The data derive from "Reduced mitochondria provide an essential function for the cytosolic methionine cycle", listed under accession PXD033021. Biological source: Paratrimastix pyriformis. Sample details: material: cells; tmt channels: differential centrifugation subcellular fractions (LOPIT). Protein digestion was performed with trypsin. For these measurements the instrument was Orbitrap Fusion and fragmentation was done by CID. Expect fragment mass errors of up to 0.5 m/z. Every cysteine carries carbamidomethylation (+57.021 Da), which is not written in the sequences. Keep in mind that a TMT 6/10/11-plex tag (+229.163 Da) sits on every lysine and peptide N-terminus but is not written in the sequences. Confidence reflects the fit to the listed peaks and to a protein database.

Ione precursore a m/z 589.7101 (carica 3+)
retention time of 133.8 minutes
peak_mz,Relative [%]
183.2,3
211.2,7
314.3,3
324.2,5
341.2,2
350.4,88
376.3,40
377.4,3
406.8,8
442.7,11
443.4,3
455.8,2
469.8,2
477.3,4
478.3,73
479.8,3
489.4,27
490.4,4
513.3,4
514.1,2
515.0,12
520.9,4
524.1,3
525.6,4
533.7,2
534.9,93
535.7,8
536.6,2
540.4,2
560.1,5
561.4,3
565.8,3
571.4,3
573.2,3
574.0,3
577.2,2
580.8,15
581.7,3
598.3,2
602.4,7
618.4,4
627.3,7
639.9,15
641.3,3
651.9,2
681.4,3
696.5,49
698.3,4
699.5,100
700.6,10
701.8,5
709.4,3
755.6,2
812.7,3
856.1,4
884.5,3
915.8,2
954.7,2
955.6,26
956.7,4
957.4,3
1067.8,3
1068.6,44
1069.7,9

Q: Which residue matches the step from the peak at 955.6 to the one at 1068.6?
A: Spacing 113.0 -> leucine or isoleucine (L/I), residue mass 113.1.

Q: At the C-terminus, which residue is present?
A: Lysine, written K.

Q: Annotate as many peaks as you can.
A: y1 +K 376.3 | y2 +L 489.4 | y3 +L 602.4 | y4 +P 699.5 | y4^2+ 350.4 | y5 +L 812.7 | y5^2+ 406.8 | b3 +GLL 513.3 | b5 +QN 755.6 | b6 +E 884.5 | b7 +A 955.6 | b7^2+ 478.3 | b8 +L 1068.6 | b8^2+ 534.9 | b10^2+ +PL 639.9 | b11^2+ +L 696.5 | y4-H2O 681.4 | b6^2+ or y6^2+ 442.7 | y1 M+1 377.4 | y2 M+1 490.4 | y4 M+1 700.6 | b7 M+1 956.7 | b8 M+1 1069.7

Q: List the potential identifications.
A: GLLQNEALPLLK
Chance of being right: 99%